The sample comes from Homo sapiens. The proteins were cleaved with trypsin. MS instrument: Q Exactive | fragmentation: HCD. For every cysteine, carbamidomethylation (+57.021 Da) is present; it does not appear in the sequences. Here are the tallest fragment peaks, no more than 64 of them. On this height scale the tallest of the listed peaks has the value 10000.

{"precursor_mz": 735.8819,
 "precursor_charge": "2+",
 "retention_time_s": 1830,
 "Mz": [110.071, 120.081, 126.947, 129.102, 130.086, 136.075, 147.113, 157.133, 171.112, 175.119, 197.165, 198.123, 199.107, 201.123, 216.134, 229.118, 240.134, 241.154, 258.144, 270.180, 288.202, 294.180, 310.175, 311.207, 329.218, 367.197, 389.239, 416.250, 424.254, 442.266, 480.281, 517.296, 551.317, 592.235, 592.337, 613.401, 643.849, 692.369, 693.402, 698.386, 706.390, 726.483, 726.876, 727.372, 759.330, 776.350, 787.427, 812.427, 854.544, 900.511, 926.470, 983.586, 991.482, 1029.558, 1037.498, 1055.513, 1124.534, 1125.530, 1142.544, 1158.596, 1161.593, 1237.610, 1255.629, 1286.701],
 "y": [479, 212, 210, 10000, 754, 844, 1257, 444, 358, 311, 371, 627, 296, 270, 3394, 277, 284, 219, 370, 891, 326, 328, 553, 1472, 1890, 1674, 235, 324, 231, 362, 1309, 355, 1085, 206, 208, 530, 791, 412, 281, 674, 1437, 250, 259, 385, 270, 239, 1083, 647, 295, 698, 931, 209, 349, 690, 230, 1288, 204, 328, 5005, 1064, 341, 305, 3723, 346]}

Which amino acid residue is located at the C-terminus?
Lysine, symbol K.

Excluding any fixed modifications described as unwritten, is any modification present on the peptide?
Yes, this peptide carries deamidation on Q5.

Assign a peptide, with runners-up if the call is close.
SKLSQ[Deamidated]NNFALGYK
How sure: 95%

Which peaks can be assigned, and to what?
immonium F (120.081), y(1)-H2O (129.102), y(1)-NH3 (130.086), immonium Y (136.075), y(1) (147.113), int LG (171.112), b(2)-H2O (198.123), b(2)-NH3 (199.107), int LS (201.123), b(2) (216.134), y(2) (310.175), b(3)-H2O (311.207), b(3) (329.218), y(3) (367.197), b(4) (416.250), y(4) (480.281), y(5) (551.317), y(12)++ (692.369), y(6) (698.386), precursor-H2O++ (726.876), precursor-NH3++ (727.372), y(7) (812.427), y(8) (926.470), b(9) (991.482), y(9) (1055.513), y(10)-H2O (1124.534), y(10) (1142.544), b(11) (1161.593), y(11)-H2O (1237.610), y(11) (1255.629)

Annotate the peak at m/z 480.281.
Assignment for m/z 480.281: y(4), i.e. the last 4 residues (LGYK), charge 1+.